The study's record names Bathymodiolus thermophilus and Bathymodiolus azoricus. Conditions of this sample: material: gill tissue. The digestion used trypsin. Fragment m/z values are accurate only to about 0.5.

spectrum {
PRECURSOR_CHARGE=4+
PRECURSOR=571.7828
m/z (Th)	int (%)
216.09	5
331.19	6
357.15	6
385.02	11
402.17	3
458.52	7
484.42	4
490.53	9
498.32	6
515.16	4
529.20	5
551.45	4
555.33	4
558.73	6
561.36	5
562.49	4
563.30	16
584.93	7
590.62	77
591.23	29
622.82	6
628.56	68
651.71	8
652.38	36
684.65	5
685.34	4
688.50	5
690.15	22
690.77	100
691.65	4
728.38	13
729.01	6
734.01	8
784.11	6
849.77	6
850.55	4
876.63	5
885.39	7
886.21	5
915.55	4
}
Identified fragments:
b2	216.09
b3	331.19
b4-NH3	385.02
b4	402.17
y13^3	490.53
b5-NH3	498.32
b5	515.16
y5	555.33
y16^3	590.62
y17^3	628.56
y18^3	652.38
y19^3	690.77
y20^3	728.38
y16^2	885.39
First choice: TNDAIADDEKNNTTLIHVN[Deamidated]GK (0.70) or TNDAIADDEKNN[Deamidated]TTLIHVNGK (0.05) or TNDAIADDEKN[Deamidated]NTTLIHVNGK (0.05)